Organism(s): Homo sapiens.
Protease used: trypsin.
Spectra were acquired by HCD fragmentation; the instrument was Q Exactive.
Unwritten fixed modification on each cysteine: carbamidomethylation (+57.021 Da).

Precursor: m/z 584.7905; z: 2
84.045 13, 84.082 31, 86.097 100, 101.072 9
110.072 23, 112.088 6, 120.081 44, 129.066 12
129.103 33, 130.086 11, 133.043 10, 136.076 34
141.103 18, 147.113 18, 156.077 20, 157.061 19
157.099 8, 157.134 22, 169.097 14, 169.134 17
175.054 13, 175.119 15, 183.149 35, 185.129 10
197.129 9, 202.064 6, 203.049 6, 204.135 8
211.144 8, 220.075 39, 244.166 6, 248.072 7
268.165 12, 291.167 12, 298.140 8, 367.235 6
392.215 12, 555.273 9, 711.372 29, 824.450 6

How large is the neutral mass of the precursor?
By the relation M = (m/z − 1.00728) × 2, M is 1167.566 Da.

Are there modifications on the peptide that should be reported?
No reportable modification.

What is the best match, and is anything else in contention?
CSPIGVYTSGK (very high)

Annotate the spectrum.
147.113 is y1, 204.135 is y2, 291.167 is y3, 392.215 is y4, 555.273 is y5, 711.372 is y7, 824.450 is y8, 248.072 is b2, 129.103 is y1-H2O, 130.086 is y1-NH3, 133.043 is a1, 220.075 is a2, 157.099 is int. GV, 183.149 is int. PI-CO, 211.144 is int. PI, 268.165 is int. PIG, 367.235 is int. PIGV, 84.082 is immonium K-NH3, 86.097 is immonium L/I, 136.076 is immonium Y

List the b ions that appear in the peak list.
b2.

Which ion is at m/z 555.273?
m/z 555.273 is assigned as y5, that is, the last 5 residues (YTSGK), charge 1+.

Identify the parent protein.
DNA replication licensing factor MCM5 (MCM5, P33992), residues 397 to 407.

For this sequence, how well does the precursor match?
Calculated m/z 584.7870 implies an error of +6.0 ppm.